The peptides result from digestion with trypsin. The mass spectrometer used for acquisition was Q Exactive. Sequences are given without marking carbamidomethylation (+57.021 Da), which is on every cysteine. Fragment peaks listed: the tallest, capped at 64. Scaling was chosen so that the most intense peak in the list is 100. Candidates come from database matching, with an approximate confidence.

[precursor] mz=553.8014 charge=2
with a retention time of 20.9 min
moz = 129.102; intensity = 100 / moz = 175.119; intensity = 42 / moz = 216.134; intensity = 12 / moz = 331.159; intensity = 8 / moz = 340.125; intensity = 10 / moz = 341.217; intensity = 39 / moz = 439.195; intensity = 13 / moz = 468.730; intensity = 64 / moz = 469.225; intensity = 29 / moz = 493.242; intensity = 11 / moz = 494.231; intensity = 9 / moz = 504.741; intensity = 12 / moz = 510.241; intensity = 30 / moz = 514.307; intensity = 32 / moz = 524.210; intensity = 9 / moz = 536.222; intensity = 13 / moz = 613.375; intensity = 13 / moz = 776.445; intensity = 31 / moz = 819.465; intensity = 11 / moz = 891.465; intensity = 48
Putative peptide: SKDYVPNKR
Posterior probability: 0.99
Alternative assignments: none close
Mods: none; Formula: C48H79N15O15; Calculated monoisotopic mass: 1105.5880 Da; Precursor error: +0.2 ppm; Bond coverage: 5 of 8; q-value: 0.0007; Observed mass: 1105.588 Da
Annotation: 175.12 (y1), 216.13 (b2), 331.16 (b3), 514.31 (y4), 613.38 (y5), 776.45 (y6), 891.47 (y7)